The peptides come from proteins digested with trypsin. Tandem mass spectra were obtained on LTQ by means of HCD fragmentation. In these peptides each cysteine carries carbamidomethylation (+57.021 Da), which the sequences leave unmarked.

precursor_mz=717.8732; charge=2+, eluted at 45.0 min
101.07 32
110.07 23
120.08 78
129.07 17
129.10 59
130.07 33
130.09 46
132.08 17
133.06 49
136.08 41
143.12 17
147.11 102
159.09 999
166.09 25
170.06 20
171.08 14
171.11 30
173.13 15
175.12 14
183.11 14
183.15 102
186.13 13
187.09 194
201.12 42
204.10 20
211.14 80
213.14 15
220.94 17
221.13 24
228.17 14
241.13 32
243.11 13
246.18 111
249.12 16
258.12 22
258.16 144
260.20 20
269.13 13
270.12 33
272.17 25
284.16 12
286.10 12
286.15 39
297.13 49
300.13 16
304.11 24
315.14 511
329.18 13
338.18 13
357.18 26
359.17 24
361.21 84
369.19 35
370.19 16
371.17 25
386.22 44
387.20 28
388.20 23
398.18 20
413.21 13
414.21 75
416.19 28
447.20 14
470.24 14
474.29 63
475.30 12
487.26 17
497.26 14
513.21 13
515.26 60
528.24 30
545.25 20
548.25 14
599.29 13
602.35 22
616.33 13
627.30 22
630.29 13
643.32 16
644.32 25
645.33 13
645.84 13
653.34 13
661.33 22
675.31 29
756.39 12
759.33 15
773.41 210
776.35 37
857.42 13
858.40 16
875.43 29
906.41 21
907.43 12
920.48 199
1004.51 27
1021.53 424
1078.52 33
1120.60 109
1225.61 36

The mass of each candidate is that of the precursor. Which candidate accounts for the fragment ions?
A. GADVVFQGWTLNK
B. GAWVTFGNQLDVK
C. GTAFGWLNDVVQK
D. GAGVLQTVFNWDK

Candidate B. b and y ions with a match: 3 for A, 13 for B, 1 for C and 2 for D.

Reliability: high, 99%
Annotation: 147.11 = y1 | 246.18 = y2 | 361.21 = y3 | 474.29 = y4 | 602.35 = y5 | 773.41 = y7 | 920.48 = y8 | 1021.53 = y9 | 1120.60 = y10 | 129.07 = b2 | 315.14 = b3 | 414.21 = b4 | 515.26 = b5 | 129.10 = y1-18 | 130.09 = y1-17 | 228.17 = y2-18 | 756.39 = y7-17 | 1004.51 = y9-17 | 645.33 = y11-17^2 | 644.32 = b6-18 | 101.07 = a2 | 386.22 = a4 | 487.26 = a5 | 173.13 = int. VT-28 | 183.11 = int. VT-18 | 201.12 = int. VT | 221.13 = int. TF-28 | 243.11 = int. NQ | 249.12 = int. TF | 258.12 = int. AW | 258.16 = int. WV-28 | 286.15 = int. WV | 300.13 = int. GNQ | 357.18 = int. QLD | 369.19 = int. WVT-18 | 387.20 = int. WVT | 413.21 = int. GNQL | 447.20 = int. FGNQ | 120.08 = F immonium | 159.09 = W immonium